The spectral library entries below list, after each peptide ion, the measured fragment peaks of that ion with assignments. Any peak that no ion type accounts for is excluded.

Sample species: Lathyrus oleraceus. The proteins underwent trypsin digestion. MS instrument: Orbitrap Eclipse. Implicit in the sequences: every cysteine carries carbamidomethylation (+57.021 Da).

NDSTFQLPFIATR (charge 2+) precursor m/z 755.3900
704.409 = 1.000 [y6] | 945.551 = 0.401 [y8] | 817.493 = 0.359 [y7] |
1092.620 = 0.319 [y9] | 230.077 = 0.151 [b2] | 1193.665 = 0.138 [y10] |
400.146 = 0.111 [b4-H2O] | 347.202 = 0.082 [y3] | 1280.699 = 0.081 [y11] |
299.099 = 0.069 [b3-H2O] | 175.119 = 0.062 [y1] | 183.149 = 0.059 [internal-LP-CO] |
120.080 = 0.059 [imm F] | 928.533 = 0.052 [y8-NH3] | 276.133 = 0.047 [internal-FQ] |
460.288 = 0.043 [y4] | 788.361 = 0.036 [b7-H2O] | 211.144 = 0.035 [internal-LP] |
213.049 = 0.034 [b2-NH3] | 276.165 = 0.033 [y2] | 212.067 = 0.026 [b2-H2O]
Match probability: 99%

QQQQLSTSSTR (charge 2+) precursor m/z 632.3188
623.313 = 1.000 [prec-H2O²⁺] | 638.310 = 0.572 [y6] | 751.393 = 0.354 [y7] |
1007.509 = 0.315 [y9] | 879.451 = 0.249 [y8] | 240.098 = 0.181 [b2-NH3] |
368.157 = 0.180 [b3-NH3] | 551.278 = 0.142 [y5] | 257.124 = 0.129 [b2] |
496.215 = 0.125 [b4-NH3] | 239.114 = 0.120 [b2-H2O] | 450.231 = 0.097 [y4] |
385.183 = 0.081 [b3] | 495.249 = 0.077 [y9-H2O²⁺] | 990.482 = 0.063 [y9-NH3] |
862.425 = 0.049 [y8-NH3] | 363.199 = 0.046 [y3] | 609.299 = 0.044 [b5-NH3] |
559.284 = 0.042 [y10-H2O²⁺] | 367.172 = 0.037 [b3-H2O] | 175.119 = 0.037 [y1] |
608.312 = 0.030 [b5-H2O] | 101.071 = 0.028 [a1] | 989.501 = 0.025 [y9-H2O] |
620.300 = 0.024 [y6-H2O] | 276.167 = 0.020 [y2] | 861.441 = 0.019 [y8-H2O] |
733.380 = 0.018 [y7-H2O] | 431.224 = 0.017 [y8-H2O²⁺] | 1118.543 = 0.015 [y10-NH3] |
259.140 = 0.011 [y2-NH3]
Match probability: 99%

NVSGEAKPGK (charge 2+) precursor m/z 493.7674
186.124 = 1.000 [a2] | 773.413 = 0.790 [y8] | 301.187 = 0.223 [y3] |
214.118 = 0.214 [b2] | 129.102 = 0.208 [y1-H2O] | 345.141 = 0.156 [internal-SGEA] |
686.381 = 0.149 [y7] | 200.139 = 0.127 [internal-AK] | 387.211 = 0.087 [y8²⁺] |
274.103 = 0.065 [internal-SGE] | 500.317 = 0.065 [y5] | 429.282 = 0.057 [y4] |
755.398 = 0.031 [y8-H2O] | 197.091 = 0.027 [b2-NH3] | 201.087 = 0.027 [internal-EA] |
301.151 = 0.027 [b3] | 629.359 = 0.026 [y6] | 204.134 = 0.024 [y2] |
283.176 = 0.021 [y3-H2O] | 87.055 = 0.021 [a1] | 436.744 = 0.021 [y9²⁺] |
84.081 = 0.020 [imm K-NH3] | 145.060 = 0.018 [internal-SG]
Match probability: 99%